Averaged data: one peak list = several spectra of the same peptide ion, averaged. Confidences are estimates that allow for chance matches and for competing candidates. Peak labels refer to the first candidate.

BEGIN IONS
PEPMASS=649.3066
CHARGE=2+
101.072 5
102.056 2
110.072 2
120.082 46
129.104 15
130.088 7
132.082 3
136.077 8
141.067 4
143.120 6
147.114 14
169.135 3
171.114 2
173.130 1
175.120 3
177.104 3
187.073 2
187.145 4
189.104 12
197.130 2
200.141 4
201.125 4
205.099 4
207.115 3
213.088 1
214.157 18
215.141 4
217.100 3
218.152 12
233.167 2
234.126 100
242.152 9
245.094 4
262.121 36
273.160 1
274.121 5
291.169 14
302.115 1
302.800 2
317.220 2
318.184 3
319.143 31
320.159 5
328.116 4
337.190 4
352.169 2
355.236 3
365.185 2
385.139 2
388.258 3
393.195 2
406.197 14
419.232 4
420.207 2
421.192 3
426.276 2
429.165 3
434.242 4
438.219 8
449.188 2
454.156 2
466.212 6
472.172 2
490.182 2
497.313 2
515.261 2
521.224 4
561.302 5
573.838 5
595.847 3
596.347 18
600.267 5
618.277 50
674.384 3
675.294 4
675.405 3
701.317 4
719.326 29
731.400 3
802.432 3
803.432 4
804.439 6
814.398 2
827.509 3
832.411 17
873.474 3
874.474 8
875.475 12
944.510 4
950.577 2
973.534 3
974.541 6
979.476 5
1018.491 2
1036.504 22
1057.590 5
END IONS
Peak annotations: {"120.082": "imm(F)", "129.104": "y1-H2O", "130.088": "y1-NH3", "147.114": "y1", "177.104": "FG-CO internal", "187.145": "IT-CO internal", "197.130": "IT-H2O internal", "205.099": "FG internal", "213.088": "PD internal", "215.141": "IT internal", "234.126": "a2", "262.121": "b2", "273.160": "y3-H2O", "291.169": "y3", "318.184": "GFI internal", "319.143": "b3", "328.116": "PDD internal", "352.169": "FGF internal", "385.139": "PDDG internal", "406.197": "y4", "419.232": "GFIT internal", "429.165": "TPDD internal", "438.219": "a4", "466.212": "b4", "472.172": "PDDGS internal", "521.224": "y5", "600.267": "y6-H2O", "618.277": "y6", "701.317": "y7-H2O", "719.326": "y7", "814.398": "y8-H2O", "832.411": "y8", "979.476": "y9", "1018.491": "y10-H2O", "1036.504": "y10"}
Peptide matches:
  (cam)-GFGFITPDDGSK - 99%
Mods: carbamidomethylation on the N-terminus | Elemental formula: C58H84N14O20 | Explained intensity: 64% | Cleavages seen: 9 of 11

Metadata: Biological source: Escherichia coli. Fragmentation | HCD.